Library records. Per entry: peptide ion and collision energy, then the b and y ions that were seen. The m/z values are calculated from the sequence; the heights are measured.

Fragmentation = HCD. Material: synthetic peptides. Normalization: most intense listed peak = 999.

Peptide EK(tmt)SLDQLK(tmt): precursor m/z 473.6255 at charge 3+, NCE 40
<pre>
- 344.216   40 b4(2+)
- 376.276   999 y1
- 423.268   30 y5(2+)
- 487.308   330 b2
- 489.360   370 y2
- 574.340   300 b3
- 617.418   100 y3
- 687.424   40 b4
- 732.445   140 y4
- 802.451   100 b5
- 930.509   10 b6
</pre>

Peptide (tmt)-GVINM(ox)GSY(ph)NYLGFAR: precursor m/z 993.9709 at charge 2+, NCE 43
<pre>
- 175.119   450 y1
- 246.156   100 y2
- 287.192   879 b1
- 386.260   999 b2
- 393.224   90 y3
- 450.246   300 y4
- 499.344   440 b3
- 563.330   140 y5
- 613.387   390 b4
- 726.393   110 y6
- 760.422   30 b5
- 817.444   30 b6
- 1083.466   80 y8
- 1170.498   40 y9
- 1227.519   120 y10
- 1424.612   30 b10
</pre>

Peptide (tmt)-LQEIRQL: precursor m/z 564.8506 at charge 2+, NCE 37
<pre>
- 132.102   100 y1
- 260.160   50 y2
- 343.254   310 b1
- 416.262   160 y3
- 435.274   999 b5(2+)
- 471.313   260 b2
- 499.303   250 b6(2+)
- 529.346   460 y4
- 600.355   769 b3
- 658.388   50 y5
- 713.440   210 b4
- 786.447   190 y6
</pre>

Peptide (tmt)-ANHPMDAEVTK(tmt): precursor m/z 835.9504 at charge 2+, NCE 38
<pre>
- 301.207   360 b1
- 376.276   400 y1
- 415.250   849 b2
- 477.323   460 y2
- 552.309   839 b3
- 576.392   240 y3
- 705.434   90 y4
- 776.472   460 y5
- 780.402   90 b5
- 891.498   160 y6
- 895.429   370 b6
- 966.466   60 b7
- 1022.539   150 y7
- 1095.509   180 b8
- 1119.592   999 y8
- 1194.578   60 b9
</pre>

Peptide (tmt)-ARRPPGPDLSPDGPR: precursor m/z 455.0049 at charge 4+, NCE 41
<pre>
- 175.119   190 y1
- 271.140   110 y5(2+)
- 272.172   30 y2
- 288.850   70 b6(3+)
- 301.207   20 b1
- 307.208   30 b3(2+)
- 321.201   50 b7(3+)
- 329.193   889 y3
- 359.544   999 b8(3+)
- 397.238   20 b9(3+)
- 404.261   30 b5(2+)
- 432.772   40 b6(2+)
- 444.220   220 y4
- 481.298   60 b7(2+)
- 538.812   729 b8(2+)
- 541.273   250 y5
- 595.354   40 b9(2+)
- 613.410   10 b3
- 628.305   50 y6
- 638.870   30 b10(2+)
- 741.389   20 y7
</pre>

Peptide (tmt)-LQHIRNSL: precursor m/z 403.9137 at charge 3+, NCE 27
<pre>
- 110.071   646 Imm-H
- 132.102   147 y1
- 219.134   88 y2
- 304.690   411 b3(2+)
- 343.254   264 b1
- 370.214   264 y6(2+)
- 439.282   118 b5(2+)
- 471.313   999 b2
- 489.278   735 y4
- 496.304   294 b6(2+)
- 539.820   441 b7(2+)
- 602.362   823 y5
- 608.372   294 b3
- 739.421   176 y6
</pre>

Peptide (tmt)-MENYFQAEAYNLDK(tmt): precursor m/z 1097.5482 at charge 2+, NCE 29
<pre>
- 361.211   150 b1
- 376.276   999 y1
- 490.253   230 b2
- 491.303   130 y2
- 604.296   160 b3
- 604.387   90 y3
- 718.430   180 y4
- 767.360   220 b4
- 881.493   190 y5
- 914.428   200 b5
- 952.530   260 y6
- 1042.487   240 b6
- 1081.573   140 y7
- 1113.524   150 b7
- 1152.610   230 y8
- 1242.566   220 b8
- 1280.668   120 y9
- 1313.603   130 b9
- 1427.737   130 y10
- 1476.667   60 b10
- 1703.794   40 b12
- 1704.843   50 y12
- 1818.821   110 b13
</pre>

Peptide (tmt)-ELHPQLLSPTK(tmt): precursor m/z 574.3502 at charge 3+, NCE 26
<pre>
- 287.692   130 y3(2+)
- 305.182   60 b3(2+)
- 331.208   50 y4(2+)
- 353.708   30 b4(2+)
- 359.213   50 b1
- 376.276   80 y1
- 417.737   869 b5(2+)
- 472.297   100 b2
- 474.279   999 b6(2+)
- 477.323   80 y2
- 530.821   639 b7(2+)
- 556.847   490 y8(2+)
- 609.356   939 b3
- 661.408   999 y4
- 706.409   10 b4
- 774.492   450 y5
- 834.467   20 b5
- 887.576   240 y6
- 947.551   20 b6
- 1015.635   20 y7
- 1060.635   30 b7
- 1112.688   10 y8
- 1147.667   20 b8
</pre>

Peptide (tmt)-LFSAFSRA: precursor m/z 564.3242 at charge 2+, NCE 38
<pre>
- 246.156   60 y2
- 333.188   80 y3
- 343.254   599 b1
- 480.257   60 y4
- 490.323   230 b2
- 519.800   380 b7(2+)
- 551.294   90 y5
- 577.355   440 b3
- 638.326   240 y6
- 648.392   999 b4
- 785.394   599 y7
- 795.460   450 b5
- 882.492   200 b6
</pre>

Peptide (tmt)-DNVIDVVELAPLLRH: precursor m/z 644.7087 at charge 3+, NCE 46
<pre>
- 156.077   220 y1
- 312.178   50 y2
- 318.203   60 y5(2+)
- 345.197   160 b1
- 425.262   90 y3
- 459.240   539 b2
- 538.346   80 y4
- 558.308   709 b3
- 635.399   240 y5
- 671.393   130 b4
- 706.436   90 y6
- 786.419   999 b5
- 819.520   50 y7
- 885.488   180 b6
- 948.562   40 y8
- 984.556   30 b7
- 1047.631   10 y9
- 1113.599   20 b8
</pre>